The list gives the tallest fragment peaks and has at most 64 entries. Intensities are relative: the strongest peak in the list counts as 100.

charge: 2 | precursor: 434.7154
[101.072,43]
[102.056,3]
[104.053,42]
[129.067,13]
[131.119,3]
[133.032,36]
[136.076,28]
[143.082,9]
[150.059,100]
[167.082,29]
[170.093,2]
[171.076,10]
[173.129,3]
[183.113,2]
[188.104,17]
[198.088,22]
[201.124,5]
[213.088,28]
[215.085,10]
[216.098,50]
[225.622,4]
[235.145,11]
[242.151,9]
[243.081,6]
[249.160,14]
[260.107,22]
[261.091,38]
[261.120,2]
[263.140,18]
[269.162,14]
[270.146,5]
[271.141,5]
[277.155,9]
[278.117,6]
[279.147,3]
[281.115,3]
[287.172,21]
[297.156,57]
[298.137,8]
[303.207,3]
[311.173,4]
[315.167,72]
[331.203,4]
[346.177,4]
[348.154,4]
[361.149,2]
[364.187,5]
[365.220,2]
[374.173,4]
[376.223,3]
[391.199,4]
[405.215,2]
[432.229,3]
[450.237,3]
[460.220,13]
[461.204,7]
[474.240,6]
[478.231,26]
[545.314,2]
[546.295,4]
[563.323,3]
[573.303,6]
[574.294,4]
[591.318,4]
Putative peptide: YNLSSER
Chance of being right: 55%
Annotated peaks:
102.056  Imm-E
136.076  Imm-Y
260.107  b2-H2O
261.091  b2-NH3
278.117  b2
374.173  b3-NH3
391.199  b3
450.237  a4
460.220  b4-H2O
461.204  b4-NH3
478.231  b4
573.303  y5-H2O
574.294  y5-NH3
591.318  y5

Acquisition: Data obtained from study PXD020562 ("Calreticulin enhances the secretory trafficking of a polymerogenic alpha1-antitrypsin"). Sample organism: Homo sapiens. The protease used was trypsin. Fragmentation mode: HCD.